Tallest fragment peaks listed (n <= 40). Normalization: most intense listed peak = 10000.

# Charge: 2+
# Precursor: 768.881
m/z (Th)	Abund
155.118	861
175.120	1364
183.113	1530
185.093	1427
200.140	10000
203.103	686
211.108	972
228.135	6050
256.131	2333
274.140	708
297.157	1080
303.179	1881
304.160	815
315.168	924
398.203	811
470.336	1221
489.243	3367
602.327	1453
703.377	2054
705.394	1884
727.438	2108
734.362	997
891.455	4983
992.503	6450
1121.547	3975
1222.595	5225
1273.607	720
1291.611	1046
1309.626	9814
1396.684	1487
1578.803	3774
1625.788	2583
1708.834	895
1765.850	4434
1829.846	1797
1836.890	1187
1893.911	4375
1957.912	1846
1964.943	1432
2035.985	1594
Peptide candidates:
1) NLSTETTSTIGEQR - very high
Modifications: none; Chemical formula: C61H105N19O27; Intensity explained: 62%; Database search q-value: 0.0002; Protein match: Beta-lactamase hydrolase-like protein (blh, A0ABY3Z540); Position in protein: 217-230; Protein's organism: Streptomyces rimosus
Explained peaks: y1 at 175.12 | internal TT-H2O at 185.09 | a2 at 200.14 | internal TT at 203.10 | b2-NH3 at 211.11 | b2 at 228.14 | b3-H2O at 297.16 | y2 at 303.18 | b3 at 315.17 | b4-H2O at 398.20 | y4 at 489.24 | y5 at 602.33 | y6 at 703.38 | y8 at 891.46 | y9 at 992.50 | y10 at 1121.55 | y11 at 1222.60 | y12-H2O at 1291.61 | y12 at 1309.63

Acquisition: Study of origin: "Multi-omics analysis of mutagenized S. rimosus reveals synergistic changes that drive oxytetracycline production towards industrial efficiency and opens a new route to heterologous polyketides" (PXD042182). Material from Streptomyces rimosus subsp. rimosus was analysed. Sample conditions: material: cells. The enzyme used for digestion was trypsin. Recorded on Q Exactive HF. The software merged each recognised isotope cluster into one peak at charge 1.